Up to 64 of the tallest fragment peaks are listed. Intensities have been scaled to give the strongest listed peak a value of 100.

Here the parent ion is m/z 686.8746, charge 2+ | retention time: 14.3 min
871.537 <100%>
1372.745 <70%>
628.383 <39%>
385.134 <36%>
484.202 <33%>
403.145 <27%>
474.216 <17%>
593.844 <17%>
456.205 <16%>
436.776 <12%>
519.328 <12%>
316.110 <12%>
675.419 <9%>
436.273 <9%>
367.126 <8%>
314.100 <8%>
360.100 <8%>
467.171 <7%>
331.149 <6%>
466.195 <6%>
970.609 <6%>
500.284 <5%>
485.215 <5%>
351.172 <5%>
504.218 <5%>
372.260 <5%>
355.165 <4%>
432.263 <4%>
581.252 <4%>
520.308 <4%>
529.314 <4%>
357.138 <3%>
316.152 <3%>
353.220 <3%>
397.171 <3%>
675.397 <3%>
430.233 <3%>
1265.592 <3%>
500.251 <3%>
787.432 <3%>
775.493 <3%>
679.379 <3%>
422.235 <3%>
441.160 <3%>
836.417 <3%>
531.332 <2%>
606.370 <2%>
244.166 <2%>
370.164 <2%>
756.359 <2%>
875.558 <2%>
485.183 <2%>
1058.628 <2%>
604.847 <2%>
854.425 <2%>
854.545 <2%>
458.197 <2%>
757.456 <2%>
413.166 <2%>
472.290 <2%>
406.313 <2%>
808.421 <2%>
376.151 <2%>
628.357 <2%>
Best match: ADESVPVGVFKPK [very strong]
Molecular formula: C63H101N15O19
Calculated mass: 1371.7398 Da
Intensity explained: 69%
Cleavages seen: 8 of 12
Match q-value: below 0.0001
Protein: Phosphatidylinositol 4-kinase LSB6 (LSB6, P42951)
Location: 182-194
Fragment assignments:
m/z 871.54: y8
m/z 1372.75: p
m/z 628.38: PVGVFK internal
m/z 385.13: b4-H2O
m/z 484.20: b5-H2O
m/z 403.15: b4
m/z 593.84: y11(2+)
m/z 519.33: y4
m/z 316.11: b3
m/z 675.42: y6
m/z 436.27: y8(2+)
m/z 970.61: y9
m/z 500.28: PVGVF internal
m/z 372.26: y3
m/z 432.26: GVFK internal
m/z 581.25: b6-H2O
m/z 316.15: ESV internal
m/z 353.22: VPVG internal
m/z 836.42: b9-H2O
m/z 244.17: y2
m/z 854.43: b9
m/z 757.46: y7-NH3
m/z 472.29: VFKP internal

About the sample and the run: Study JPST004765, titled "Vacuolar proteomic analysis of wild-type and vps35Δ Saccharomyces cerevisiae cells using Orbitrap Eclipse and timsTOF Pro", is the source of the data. Sampled organism(s): Saccharomyces cerevisiae. Sample details: strain: BY4741; material: isolated vacuoles; genotype: wild type; time: stationary phase. Enzyme: trypsin.